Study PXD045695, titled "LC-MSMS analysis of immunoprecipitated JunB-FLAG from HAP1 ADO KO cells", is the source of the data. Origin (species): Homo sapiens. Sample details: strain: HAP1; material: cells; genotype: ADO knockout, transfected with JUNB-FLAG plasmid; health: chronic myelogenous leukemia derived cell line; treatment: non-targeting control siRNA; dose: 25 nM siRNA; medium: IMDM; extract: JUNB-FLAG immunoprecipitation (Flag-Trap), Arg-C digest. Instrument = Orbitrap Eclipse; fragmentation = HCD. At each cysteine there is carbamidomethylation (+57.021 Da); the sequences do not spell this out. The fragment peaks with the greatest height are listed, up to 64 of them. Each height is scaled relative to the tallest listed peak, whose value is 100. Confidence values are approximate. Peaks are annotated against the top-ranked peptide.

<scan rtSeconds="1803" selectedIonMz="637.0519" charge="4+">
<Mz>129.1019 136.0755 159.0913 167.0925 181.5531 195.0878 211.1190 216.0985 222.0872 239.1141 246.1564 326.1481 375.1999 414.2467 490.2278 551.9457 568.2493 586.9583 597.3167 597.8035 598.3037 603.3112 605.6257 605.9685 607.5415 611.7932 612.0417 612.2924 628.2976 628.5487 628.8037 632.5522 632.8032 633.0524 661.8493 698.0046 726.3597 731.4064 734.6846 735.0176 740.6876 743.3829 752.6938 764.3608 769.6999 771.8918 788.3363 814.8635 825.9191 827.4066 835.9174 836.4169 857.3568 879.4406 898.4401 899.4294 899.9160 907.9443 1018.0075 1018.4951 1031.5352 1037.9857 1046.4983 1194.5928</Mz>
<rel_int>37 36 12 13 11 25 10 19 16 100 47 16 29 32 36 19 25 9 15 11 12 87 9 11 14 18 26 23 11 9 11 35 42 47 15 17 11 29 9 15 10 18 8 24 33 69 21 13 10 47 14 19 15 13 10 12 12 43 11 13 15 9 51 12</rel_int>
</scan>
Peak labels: 246.1564 is y2 +AR | 375.1999 is y3 +E | 490.2278 is y4 +D | 603.3112 is y5 +L | 731.4064 is y6 +K | 1031.5352 is y8 +NW | 1194.5928 is y9 +Y | 597.8035 is y9^2 | 661.8493 is y10^2 +K | 743.3829 is y11^2 +Y | 771.8918 is y12^2 +G | 835.9174 is y13^2 +Q | 879.4406 is y14^2 +S | 907.9443 is y15^2 +G | 605.6257 is y15^3 | 1046.4983 is y18^2 +GGY | 698.0046 is y18^3 | 740.6876 is y19^3 +Q | 769.6999 is y20^3 +S | 611.7932 is y21^4 +H | 239.1141 is b2 +TH | 326.1481 is b3 +S | 568.2493 is b6 +QGG | 788.3363 is b8 +YG | 814.8635 is b15^2 | 827.4066 is y13-NH3^2 | 899.4294 is y15-NH3^2 | 1037.9857 is y18-NH3^2 | 857.3568 is b9-H2O | 211.1190 is a2 | 632.5522 is precursor-H2O^4 | 632.8032 is precursor-NH3^4 | 216.0985 is SQ internal | 136.0755 is Imm-Y | 159.0913 is Imm-W | 598.3037 is y9^2 iso1 | 612.0417 is y21^4 iso1 | 612.2924 is y21^4 iso2 | 633.0524 is precursor-NH3^4 iso1 | 836.4169 is y13^2 iso1
Interpretation: THSQGGYGSQGYKYNWKLDEAR
How sure: 0.99
Elemental formula: C112H161N33O36
Error: +0.1 ppm
Matched intensity: 76%
Bond coverage: 19 of 21
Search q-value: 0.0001
Source protein: Phenylalanine--tRNA ligase alpha subunit (FARSA, Q9Y285)
Taxon: Homo sapiens